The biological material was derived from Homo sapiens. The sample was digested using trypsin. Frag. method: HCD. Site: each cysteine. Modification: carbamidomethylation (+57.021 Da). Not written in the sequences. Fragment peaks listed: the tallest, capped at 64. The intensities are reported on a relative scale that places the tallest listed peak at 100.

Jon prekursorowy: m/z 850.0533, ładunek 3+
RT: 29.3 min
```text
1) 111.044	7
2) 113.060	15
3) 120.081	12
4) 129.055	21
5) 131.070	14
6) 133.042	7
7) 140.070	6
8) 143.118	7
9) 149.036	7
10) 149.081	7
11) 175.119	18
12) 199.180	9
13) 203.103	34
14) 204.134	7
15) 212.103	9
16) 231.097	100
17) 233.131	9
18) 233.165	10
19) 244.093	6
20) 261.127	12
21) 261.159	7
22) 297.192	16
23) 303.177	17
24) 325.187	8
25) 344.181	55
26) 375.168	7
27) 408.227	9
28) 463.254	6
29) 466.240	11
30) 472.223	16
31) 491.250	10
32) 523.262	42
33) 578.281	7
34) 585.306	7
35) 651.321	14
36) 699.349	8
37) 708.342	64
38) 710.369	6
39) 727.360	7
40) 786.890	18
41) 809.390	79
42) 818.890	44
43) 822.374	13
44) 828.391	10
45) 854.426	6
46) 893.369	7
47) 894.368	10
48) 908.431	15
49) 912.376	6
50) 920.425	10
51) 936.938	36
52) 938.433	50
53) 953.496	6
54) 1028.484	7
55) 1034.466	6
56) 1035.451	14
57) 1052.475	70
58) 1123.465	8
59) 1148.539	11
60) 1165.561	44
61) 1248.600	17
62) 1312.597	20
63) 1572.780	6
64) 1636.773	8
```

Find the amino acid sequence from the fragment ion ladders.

The precursor m/z of 850.0533 at charge 3+ translates to a neutral mass of 2547.138 Da.

y fragments, read from the C-terminus, starting with one water and one proton (19.018):
y1 175.119: +156.101 = R
y2 303.177: +128.058 = Q
y3 466.240: +163.063 = Y
y4 523.262: +57.022 = G
y5 651.321: +128.059 = Q
y6 708.342: +57.021 = G
y7 809.390: +101.048 = T
y8 938.433: +129.043 = E
y9 1052.475: +114.042 = N
y10 1165.561: +113.086 = L/I
y11 1312.597: +147.036 = M(+15.99)
y 1636.773: +324.176 = unidentified residues
What is left from the last y ion to MH+: 911.37 = unidentified residues

b ions: N-terminus first, starting mass one proton (1.007):
b2 231.097: +230.090 = possibly E + T, or M + V (order not shown)
b3 344.181: +113.084 = L/I
b4 491.250: +147.069 = F
b5 578.281: +87.031 = S
b 912.376: +334.095 = unidentified residues
b 1123.465: +211.089 = possibly N + P (order not shown)

The complement of y 1312.597 lies 113.09 from b 1123.465: L/I

Result: [230.090 Da]LFS[334.095 Da][211.089 Da]LM[Oxidation]LNETGQGYQR, incomplete where a mass is shown. Mass does not tell L from I, so L stands for either.

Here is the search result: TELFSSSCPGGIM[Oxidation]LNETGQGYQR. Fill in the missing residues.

Gap 230.090 -> TE (230.090)
Gap 334.095 -> SSC[Carbamidomethyl] (334.095)
Gap 211.089 -> PGG (211.096)
Peptide mass: 2547.137 Da (calculated).

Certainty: very high
Marked peaks: [(120.08, "Imm-F"), (133.04, "Imm-C(cam)"), (175.12, "y1"), (203.10, "a2"), (212.10, "PGG internal"), (231.10, "b2"), (233.13, "IM[Oxidation]-CO internal"), (233.17, "LF-CO internal"), (244.09, "NE internal"), (261.13, "IM[Oxidation] internal"), (261.16, "LF internal"), (303.18, "y2"), (325.19, "PGGI internal"), (344.18, "b3"), (375.17, "M[Oxidation]LN internal"), (463.25, "a4"), (466.24, "y3"), (472.22, "PGGIM[Oxidation] internal"), (491.25, "b4"), (523.26, "y4"), (578.28, "b5"), (585.31, "PGGIM[Oxidation]L internal"), (651.32, "y5"), (708.34, "y6"), (786.89, "y15-CH4SO^2"), (809.39, "y7"), (818.89, "y15^2"), (894.37, "b8-H2O"), (912.38, "b8"), (920.43, "y8-H2O"), (938.43, "y8"), (1034.47, "y9-H2O"), (1035.45, "y9-NH3"), (1052.48, "y9"), (1123.47, "b11"), (1148.54, "y10-NH3"), (1165.56, "y10"), (1248.60, "y11-CH4SO"), (1312.60, "y11"), (1572.78, "y15-CH4SO"), (1636.77, "y15")]